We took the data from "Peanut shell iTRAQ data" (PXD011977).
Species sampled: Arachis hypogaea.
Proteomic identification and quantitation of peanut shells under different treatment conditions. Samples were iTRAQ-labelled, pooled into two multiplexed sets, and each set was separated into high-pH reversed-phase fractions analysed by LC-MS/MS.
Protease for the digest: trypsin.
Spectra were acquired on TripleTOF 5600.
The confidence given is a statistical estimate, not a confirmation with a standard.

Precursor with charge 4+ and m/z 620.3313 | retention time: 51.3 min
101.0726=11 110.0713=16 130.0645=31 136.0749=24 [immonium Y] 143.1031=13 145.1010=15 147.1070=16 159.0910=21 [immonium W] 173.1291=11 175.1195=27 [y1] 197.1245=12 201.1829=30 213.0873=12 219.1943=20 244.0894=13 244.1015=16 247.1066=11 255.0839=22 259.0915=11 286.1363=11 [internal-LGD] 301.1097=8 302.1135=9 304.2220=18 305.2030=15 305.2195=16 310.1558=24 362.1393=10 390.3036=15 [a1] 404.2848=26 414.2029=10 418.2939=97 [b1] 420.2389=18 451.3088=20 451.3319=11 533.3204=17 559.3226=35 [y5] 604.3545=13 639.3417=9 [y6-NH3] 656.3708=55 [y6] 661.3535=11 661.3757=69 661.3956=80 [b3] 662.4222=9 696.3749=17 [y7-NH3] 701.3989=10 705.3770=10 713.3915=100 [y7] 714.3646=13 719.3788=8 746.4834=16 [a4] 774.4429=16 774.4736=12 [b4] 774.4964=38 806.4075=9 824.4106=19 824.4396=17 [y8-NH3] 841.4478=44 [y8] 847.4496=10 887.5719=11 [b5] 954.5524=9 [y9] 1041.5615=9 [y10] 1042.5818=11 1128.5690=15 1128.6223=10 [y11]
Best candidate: [iTRAQ8plex]-IWGILGDQYSSIQGPPSSIR - 99%
Modified residues: an iTRAQ 8-plex tag on the N-terminus
Molecular formula: C105[13C]7H176N29[15N]O33
Error: -10.5 ppm
Bond coverage: 12 of 19
Measured neutral mass: 2477.296 Da
Order not fixed by the main ion series: W2-G3, G6-Y9, P16-I19